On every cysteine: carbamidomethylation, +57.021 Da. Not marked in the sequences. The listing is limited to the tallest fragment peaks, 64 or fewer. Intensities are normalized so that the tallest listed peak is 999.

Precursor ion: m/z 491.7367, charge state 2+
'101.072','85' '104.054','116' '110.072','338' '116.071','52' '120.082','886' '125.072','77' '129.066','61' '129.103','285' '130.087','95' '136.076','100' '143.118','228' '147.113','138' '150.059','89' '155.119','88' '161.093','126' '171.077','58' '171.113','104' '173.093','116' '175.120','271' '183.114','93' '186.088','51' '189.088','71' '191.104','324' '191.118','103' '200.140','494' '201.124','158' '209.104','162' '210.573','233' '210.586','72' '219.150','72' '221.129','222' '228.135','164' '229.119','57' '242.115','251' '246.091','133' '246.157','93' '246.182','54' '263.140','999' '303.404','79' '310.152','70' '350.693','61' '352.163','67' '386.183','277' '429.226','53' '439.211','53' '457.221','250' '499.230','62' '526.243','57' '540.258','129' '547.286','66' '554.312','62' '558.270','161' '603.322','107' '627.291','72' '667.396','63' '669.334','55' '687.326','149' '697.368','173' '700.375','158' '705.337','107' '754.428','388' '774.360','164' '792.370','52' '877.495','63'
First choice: TFHATFSTA
Match probability: 0.99
Modified residues: none
Formula: C45H63N11O14
Monoisotopic mass: 981.4556 Da
Explained intensity: 33%
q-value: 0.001
Protein's organism: Drosophila melanogaster
Measured neutral mass: 981.459 Da
Cleavage: one end was not made by the enzyme
Order not shown by the fragments: T1-H3, T8-A9
Ion assignments: 191.104 [y_2], 386.183 [b_3], 457.221 [b_4], 558.270 [b_5], 705.337 [b_6], 792.370 [b_7], 173.093 [y_2-H2O], 439.211 [b_4-H2O], 540.258 [b_5-H2O], 687.326 [b_6-H2O], 774.360 [b_7-H2O], 221.129 [a_2], 429.226 [a_4], 310.152 [int(HAT)], 110.072 [imm(H)], 120.082 [imm(F)]

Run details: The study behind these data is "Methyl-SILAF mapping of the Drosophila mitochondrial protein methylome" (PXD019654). Organism(s): Drosophila melanogaster. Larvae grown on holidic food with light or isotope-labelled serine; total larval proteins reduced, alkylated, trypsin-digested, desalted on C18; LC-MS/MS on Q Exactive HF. Protein cleavage by trypsin. Fragmentation mode: HCD.